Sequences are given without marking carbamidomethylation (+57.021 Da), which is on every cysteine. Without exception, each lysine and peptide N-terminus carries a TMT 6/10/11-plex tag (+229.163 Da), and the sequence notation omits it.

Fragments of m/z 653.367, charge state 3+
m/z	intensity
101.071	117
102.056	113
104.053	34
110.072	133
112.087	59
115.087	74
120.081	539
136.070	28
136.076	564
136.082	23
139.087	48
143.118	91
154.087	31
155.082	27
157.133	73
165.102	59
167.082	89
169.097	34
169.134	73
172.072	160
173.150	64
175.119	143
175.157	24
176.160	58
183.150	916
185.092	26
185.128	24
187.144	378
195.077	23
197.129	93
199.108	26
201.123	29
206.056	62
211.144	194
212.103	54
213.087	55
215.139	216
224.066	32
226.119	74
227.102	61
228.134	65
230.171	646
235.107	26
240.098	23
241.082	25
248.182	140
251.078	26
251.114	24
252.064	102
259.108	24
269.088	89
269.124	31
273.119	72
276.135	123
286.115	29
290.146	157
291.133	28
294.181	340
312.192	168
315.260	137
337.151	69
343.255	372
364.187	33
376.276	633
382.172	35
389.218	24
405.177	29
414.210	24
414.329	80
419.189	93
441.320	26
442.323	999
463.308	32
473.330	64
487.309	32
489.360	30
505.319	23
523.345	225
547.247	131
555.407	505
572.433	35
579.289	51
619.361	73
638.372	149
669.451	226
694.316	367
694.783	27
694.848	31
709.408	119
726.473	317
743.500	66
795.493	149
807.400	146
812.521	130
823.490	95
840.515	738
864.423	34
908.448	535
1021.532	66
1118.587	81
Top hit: LVINGNPITIFQERD (confidence 0.99)
PTMs: only the fixed ones; Calculated mass: 1957.0836 Da; Share of listed intensity explained: 68%; Bond coverage: 13 of 14; From protein: Glyceraldehyde-3-phosphate dehydrogenase (GAPDH, P04406); Location: 67-81; Order not shown by the fragments: R14-D15
Peaks accounted for: {"101.071": "immonium Q", "102.056": "immonium E", "112.087": "immonium R-NH3", "120.081": "immonium F", "172.072": "internal NG", "183.150": "internal PI-CO", "187.144": "internal IT-CO", "197.129": "internal IT-H2O", "211.144": "internal PI", "212.103": "internal NP", "215.139": "internal IT", "228.134": "internal IN", "230.171": "cleaved tag", "269.124": "internal GNP", "273.119": "y2-NH3", "276.135": "internal FQ", "286.115": "internal NGN", "290.146": "y2", "294.181": "internal PIT-H2O", "312.192": "internal PIT", "315.260": "a1", "343.255": "b1", "389.218": "internal IFQ", "405.177": "internal FQE", "414.210": "internal QER", "414.329": "a2", "419.189": "y3", "442.323": "b2", "547.247": "y4", "555.407": "b3", "669.451": "b4", "694.316": "y5", "726.473": "b5", "807.400": "y6", "812.521": "a6", "823.490": "b6-NH3", "840.515": "b6", "908.448": "y7", "1021.532": "y8", "1118.587": "y9"}

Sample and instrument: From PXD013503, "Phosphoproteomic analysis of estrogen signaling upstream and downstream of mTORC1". Organism: Homo sapiens. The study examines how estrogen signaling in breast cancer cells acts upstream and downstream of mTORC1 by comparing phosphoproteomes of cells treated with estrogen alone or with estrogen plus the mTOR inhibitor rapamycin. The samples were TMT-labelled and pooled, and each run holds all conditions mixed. Recorded for this sample: strain: MCF-7; material: cells; mixed conditions: estrogen; estrogen plus rapamycin. MS instrument: Q Exactive.